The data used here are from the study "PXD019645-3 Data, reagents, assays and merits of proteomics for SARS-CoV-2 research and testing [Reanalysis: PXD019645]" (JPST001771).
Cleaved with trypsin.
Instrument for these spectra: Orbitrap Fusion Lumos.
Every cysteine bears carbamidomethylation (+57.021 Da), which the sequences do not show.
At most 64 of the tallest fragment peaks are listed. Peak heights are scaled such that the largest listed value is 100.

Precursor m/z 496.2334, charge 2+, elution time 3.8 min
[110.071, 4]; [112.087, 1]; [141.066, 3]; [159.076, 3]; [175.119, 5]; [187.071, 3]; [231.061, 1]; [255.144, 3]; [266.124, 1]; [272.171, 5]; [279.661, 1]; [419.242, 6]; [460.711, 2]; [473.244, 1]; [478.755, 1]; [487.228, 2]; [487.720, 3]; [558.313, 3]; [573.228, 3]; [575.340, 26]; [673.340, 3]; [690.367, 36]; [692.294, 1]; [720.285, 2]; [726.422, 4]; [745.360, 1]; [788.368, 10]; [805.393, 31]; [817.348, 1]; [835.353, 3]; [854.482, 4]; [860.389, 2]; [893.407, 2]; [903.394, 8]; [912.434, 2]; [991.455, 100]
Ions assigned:
y1 175.119
y2 272.171
y3 419.242
y4 575.340
y5 690.367
y6 805.393
y7++ 460.711
b2 187.071
b5 573.228
b7 817.348
y2-NH3 255.144
y4-NH3 558.313
y4-NH3++ 279.661
y5-NH3 673.340
y6-NH3 788.368
y7-NH3 903.394
a2 159.076
p-H2O++ 487.228
p-NH3++ 487.720
p 991.455
int(DD) 231.061
imm. R-NH3 112.087
Assignment: ADDDRFPR 99%
Mods: none
Chemical formula: C41H62N14O15
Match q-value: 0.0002